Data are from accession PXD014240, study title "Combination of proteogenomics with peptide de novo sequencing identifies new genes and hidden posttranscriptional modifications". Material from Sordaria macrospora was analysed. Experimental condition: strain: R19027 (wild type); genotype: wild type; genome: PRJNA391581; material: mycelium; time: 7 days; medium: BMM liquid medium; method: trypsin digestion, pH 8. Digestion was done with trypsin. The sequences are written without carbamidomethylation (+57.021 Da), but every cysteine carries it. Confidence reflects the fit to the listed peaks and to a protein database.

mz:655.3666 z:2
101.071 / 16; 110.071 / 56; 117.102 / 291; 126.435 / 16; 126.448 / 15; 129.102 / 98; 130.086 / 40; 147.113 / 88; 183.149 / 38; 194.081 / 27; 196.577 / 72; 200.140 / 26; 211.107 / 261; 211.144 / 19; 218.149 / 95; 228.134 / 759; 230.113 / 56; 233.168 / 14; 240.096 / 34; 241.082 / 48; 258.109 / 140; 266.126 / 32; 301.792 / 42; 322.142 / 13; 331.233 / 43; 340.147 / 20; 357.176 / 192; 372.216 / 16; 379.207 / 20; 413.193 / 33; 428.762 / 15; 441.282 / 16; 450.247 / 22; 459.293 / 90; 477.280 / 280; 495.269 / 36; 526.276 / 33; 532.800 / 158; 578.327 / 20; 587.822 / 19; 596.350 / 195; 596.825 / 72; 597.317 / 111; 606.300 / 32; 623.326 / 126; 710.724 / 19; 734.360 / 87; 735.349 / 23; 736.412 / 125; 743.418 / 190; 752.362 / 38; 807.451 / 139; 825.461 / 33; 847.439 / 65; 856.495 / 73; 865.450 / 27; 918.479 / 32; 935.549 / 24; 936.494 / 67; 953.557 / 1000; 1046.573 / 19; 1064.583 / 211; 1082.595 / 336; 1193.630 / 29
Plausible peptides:
* VQEPLFHQLAK	99%
Mods: none
Elemental formula: C61H96N16O16
Calculated mass: 1308.7190 Da
Precursor mass error: -0.3 ppm
Share of listed intensity explained: 81%
Source protein: Serine/threonine-protein phosphatase 2A 56 kDa regulatory subunit (SMACR_02633, A0A8S9A3A6)
Interpreted peaks: [(953.557, "y_8"), (228.134, "b_2"), (1082.595, "y_9"), (477.280, "y_8++"), (211.107, "b_2-NH3"), (1064.583, "y_9-H2O"), (596.350, "y_5"), (357.176, "b_3"), (743.418, "y_6"), (532.800, "y_9-H2O++"), (258.109, "int. QE"), (623.326, "int. PLFHQ"), (736.412, "int. PLFHQL"), (597.317, "y_10-NH3++"), (129.102, "y_1-H2O"), (218.149, "y_2"), (459.293, "y_4"), (147.113, "y_1"), (856.495, "y_7"), (596.825, "y_10-H2O++"), (110.071, "Imm-H"), (230.113, "int. QE-CO"), (331.233, "y_3"), (130.086, "y_1-NH3"), (183.149, "int. PL-CO"), (495.269, "int. PLFH"), (240.096, "int. QE-H2O"), (526.276, "int. LFHQ"), (413.193, "int. FHQ"), (266.126, "int. HQ"), (1193.630, "y_10-NH3"), (200.140, "a_2"), (450.247, "int. HQLA"), (379.207, "int. HQL"), (340.147, "b_3-NH3"), (211.144, "int. PL"), (441.282, "y_4-H2O"), (372.216, "y_6++"), (101.071, "Imm-Q")]